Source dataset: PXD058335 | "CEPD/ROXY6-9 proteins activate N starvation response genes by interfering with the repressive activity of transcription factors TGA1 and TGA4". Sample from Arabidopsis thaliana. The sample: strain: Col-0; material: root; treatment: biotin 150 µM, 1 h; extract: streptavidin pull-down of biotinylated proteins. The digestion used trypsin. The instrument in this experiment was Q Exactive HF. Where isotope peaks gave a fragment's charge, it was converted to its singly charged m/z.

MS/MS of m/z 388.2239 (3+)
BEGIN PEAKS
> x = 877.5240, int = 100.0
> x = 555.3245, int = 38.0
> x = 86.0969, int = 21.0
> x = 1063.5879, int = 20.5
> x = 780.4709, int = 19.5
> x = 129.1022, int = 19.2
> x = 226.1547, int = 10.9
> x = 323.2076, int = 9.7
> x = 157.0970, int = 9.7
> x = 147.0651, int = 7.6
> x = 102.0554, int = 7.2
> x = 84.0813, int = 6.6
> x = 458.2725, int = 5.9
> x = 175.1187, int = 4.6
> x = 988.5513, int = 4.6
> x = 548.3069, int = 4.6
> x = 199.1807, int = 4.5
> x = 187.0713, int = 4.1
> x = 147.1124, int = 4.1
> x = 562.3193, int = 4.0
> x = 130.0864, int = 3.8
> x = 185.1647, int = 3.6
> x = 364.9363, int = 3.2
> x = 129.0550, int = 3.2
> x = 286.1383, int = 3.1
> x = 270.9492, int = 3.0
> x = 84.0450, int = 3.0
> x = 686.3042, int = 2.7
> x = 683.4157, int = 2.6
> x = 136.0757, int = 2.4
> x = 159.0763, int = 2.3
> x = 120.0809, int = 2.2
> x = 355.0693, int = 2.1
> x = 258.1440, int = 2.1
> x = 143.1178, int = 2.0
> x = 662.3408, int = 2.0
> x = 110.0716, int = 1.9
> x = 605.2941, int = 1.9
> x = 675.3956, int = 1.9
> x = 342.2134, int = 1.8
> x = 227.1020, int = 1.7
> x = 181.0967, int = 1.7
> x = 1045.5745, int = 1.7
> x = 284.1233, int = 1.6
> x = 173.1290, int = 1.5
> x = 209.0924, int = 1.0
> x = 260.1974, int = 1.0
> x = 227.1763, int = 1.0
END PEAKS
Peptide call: VGEPPKPPVSR
Chance of being right: 99%
Modified residues: none
Molecular formula: C52H87N15O15
Calculated mass: 1161.6506 Da
Matched intensity: 76%
Backbone bonds with an ion: 8 of 10
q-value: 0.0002
Fragment annotation: 84.0450 is imm E-H2O, 84.0813 is imm K-NH3, 102.0554 is imm E, 129.1022 is a2, 157.0970 is b2, 159.0763 is int(GE-CO), 175.1187 is y1, 187.0713 is int(GE), 209.0924 is int(EP-H2O), 226.1547 is int(PK), 227.1020 is int(EP), 258.1440 is a3, 284.1233 is int(GEP), 286.1383 is b3, 323.2076 is int(PPK), 342.2134 is y6++, 458.2725 is y4, 555.3245 is y5, 683.4157 is y6, 780.4709 is y7, 877.5240 is y8, 988.5513 is b10, 1045.5745 is y10-H2O, 1063.5879 is y10